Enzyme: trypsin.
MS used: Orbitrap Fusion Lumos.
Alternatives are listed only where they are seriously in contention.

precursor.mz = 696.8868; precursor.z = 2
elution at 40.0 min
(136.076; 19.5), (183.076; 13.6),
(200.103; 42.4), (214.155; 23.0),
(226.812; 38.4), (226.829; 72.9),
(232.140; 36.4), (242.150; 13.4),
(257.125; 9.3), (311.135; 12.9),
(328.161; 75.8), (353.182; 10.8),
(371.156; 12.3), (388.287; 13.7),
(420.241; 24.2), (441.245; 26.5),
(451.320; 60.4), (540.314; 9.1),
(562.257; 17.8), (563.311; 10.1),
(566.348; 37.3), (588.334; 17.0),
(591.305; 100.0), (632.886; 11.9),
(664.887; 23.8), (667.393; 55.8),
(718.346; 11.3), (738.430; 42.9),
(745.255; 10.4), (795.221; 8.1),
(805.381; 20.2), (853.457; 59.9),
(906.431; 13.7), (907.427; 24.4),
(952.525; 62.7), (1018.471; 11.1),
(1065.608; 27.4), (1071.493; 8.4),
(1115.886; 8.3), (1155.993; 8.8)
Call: AQQIVDATDK(+304.21) [99%]
Molecular formula: C53[13C]7H102N14[15N]2O21; Precursor error: +0.7 ppm; Matched intensity: 53%; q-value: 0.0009; Measured neutral mass: 1391.759 Da; Order taken from the database: A1-Q2
Explained peaks:
| m/z | ion |
|---|---|
| 183.076 | b2-NH3 |
| 200.103 | b2 |
| 214.155 | internal QI-CO |
| 242.150 | internal QI |
| 257.125 | internal QQ |
| 311.135 | b3-NH3 |
| 328.161 | b3 |
| 441.245 | b4 |
| 451.320 | y1 |
| 540.314 | b5 |
| 566.348 | y2 |
| 588.334 | y8-H2O^2+ |
| 667.393 | y3 |
| 738.430 | y4 |
| 853.457 | y5 |
| 952.525 | y6 |
| 1065.608 | y7 |